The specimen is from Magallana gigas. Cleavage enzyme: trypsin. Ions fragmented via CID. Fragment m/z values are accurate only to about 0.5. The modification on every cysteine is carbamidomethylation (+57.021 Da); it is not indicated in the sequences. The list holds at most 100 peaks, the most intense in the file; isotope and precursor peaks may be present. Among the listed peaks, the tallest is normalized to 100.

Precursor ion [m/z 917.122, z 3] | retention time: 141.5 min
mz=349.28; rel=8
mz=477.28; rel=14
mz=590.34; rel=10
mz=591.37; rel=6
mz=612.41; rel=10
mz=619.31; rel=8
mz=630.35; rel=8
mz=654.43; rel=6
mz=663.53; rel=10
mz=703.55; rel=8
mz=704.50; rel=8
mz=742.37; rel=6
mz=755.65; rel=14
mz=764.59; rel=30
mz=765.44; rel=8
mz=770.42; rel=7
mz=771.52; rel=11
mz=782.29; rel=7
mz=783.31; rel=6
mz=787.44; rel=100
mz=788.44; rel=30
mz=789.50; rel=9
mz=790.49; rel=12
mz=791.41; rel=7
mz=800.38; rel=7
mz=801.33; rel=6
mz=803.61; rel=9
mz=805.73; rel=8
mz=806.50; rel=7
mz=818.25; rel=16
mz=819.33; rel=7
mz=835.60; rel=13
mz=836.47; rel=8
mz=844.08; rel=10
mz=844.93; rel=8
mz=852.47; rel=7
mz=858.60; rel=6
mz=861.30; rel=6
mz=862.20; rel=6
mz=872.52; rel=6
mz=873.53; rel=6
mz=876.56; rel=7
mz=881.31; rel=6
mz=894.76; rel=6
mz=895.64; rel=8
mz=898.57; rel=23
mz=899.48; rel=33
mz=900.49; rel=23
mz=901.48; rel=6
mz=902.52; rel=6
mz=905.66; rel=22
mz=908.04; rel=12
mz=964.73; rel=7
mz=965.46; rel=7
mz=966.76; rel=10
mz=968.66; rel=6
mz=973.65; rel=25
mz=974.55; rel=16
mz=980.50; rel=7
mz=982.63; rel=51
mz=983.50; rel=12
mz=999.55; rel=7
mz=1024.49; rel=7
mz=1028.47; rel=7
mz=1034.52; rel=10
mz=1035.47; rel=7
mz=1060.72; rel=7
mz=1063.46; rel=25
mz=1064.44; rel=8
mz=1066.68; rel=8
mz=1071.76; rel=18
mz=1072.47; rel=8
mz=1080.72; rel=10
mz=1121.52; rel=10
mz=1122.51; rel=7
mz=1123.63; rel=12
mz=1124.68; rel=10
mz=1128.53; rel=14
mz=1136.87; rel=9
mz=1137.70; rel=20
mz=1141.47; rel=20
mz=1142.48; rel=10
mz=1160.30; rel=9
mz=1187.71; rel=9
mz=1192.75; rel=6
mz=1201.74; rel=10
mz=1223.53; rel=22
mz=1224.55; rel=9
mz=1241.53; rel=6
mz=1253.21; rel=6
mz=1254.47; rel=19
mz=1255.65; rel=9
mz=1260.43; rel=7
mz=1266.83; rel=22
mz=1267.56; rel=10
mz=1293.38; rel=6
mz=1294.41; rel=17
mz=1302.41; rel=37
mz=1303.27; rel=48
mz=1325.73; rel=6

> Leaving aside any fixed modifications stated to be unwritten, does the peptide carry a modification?
No modifications to list.

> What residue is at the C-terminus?
Lysine, symbol K.

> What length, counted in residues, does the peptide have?
26 residues long.

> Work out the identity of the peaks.
b25²⁺ at 1302.41 | b24²⁺ at 1266.83 | b11 at 1141.47 | b12 at 1254.47 | b8 at 818.25 | y4 at 477.28 | y7 at 790.49 | b15²⁺ at 771.52 | y9 at 1034.52 | y10 at 1121.52 | y5 at 590.34 | b21²⁺ at 1080.72 | b11 13C at 1142.48 | y18²⁺ at 966.76 | b13²⁺ at 663.53 | b22²⁺ at 1136.87 | b12 13C at 1255.65 | y3 at 349.28 | b6 at 630.35 | y7 13C at 791.41 | b8 13C at 819.33 | y9 13C at 1035.47 | b19²⁺ at 980.50 | b10 at 1028.47 | y10 13C at 1122.51 | y20²⁺ at 1060.72 | b13 at 1325.73 | y16²⁺ at 861.30

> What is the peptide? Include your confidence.
#1 TGNDLESTPIIIADTSSDESLLQMAK 0.99